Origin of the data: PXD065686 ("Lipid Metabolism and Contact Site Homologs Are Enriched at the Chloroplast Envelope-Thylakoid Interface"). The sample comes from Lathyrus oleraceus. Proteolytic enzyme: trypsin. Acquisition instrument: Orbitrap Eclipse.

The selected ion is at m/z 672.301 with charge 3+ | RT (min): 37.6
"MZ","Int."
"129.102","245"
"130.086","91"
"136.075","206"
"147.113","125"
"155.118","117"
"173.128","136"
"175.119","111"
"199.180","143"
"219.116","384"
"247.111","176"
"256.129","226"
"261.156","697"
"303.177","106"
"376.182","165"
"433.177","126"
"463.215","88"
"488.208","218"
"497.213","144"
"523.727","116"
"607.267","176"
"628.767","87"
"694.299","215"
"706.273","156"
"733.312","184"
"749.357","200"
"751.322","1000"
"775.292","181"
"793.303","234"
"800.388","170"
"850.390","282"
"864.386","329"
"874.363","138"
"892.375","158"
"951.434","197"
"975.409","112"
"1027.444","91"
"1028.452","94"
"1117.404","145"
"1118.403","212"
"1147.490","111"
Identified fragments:
* 147.113 = y(1) +K
* 261.156 = y(2) +N
* 376.182 = y(3) +N(+0.98)
* 463.215 = y(4) +S
* 607.267 = y(6) +GS
* 694.299 = y(7) +S
* 751.322 = y(8) +G
* 850.390 = y(9) +V
* 951.434 = y(10) +T
* 247.111 = b(2) +M(+15.99)V
* 433.177 = b(4) +GE
* 706.273 = b(7) +SAD
* 793.303 = b(8) +S
* 892.375 = b(9) +V
* 129.102 = y(1)-H2O
* 130.086 = y(1)-NH3
* 733.312 = y(8)-H2O
* 775.292 = b(8)-H2O
* 874.363 = b(9)-H2O
* 975.409 = b(10)-H2O
* 1147.490 = b(12)-H2O
* 219.116 = a(2)
ID: M(+15.99)VGESADSVTATVGSGSSN(+0.98)NK - 90%; else M(+15.99)VGESADSVTATVGSGSSNN(+0.98)K - 10%
Modified residues: oxidation on M1 and deamidation on N19
Chemical formula: C78H131N23O37S
Bond coverage: 14 of 20
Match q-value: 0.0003
Precursor neutral mass: 2013.881 Da